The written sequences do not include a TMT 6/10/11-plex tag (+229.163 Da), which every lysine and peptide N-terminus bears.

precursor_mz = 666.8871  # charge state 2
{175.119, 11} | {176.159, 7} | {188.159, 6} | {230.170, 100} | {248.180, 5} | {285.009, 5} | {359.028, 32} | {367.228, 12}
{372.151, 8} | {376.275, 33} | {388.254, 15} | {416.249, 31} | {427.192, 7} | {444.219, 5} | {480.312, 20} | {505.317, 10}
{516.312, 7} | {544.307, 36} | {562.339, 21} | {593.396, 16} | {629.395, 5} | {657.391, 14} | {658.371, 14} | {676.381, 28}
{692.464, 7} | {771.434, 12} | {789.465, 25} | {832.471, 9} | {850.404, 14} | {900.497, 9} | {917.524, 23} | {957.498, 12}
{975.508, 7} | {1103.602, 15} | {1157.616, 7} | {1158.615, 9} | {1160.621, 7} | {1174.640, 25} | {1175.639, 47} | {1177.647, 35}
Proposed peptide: WQLNGEK
Confidence: high
Runners-up: nothing close
Modifications: only the fixed ones | Calculated monoisotopic mass: 1331.7603 Da | Error: -0.5 ppm | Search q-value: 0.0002 | From protein: Complex I assembly factor Egm, mitochondrial (Egm, Q5U117) | Position in protein: 224-230 | Residues the ladder does not order: none
Fragment matches:
mz,ion
376.275,y1
505.317,y2
562.339,y3
676.381,y4
789.465,y5
917.524,y6
416.249,b1
544.307,b2
657.391,b3
771.434,b4
957.498,b6
900.497,y6-NH3
388.254,a1
516.312,a2
629.395,a3
658.371,precursor-NH3 2+
230.170,tag ion

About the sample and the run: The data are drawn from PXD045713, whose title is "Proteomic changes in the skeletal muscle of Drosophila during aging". The sample derives from Drosophila melanogaster. Enzyme used for proteolysis: trypsin. The spectra come from Orbitrap Fusion, and fragmentation was by HCD.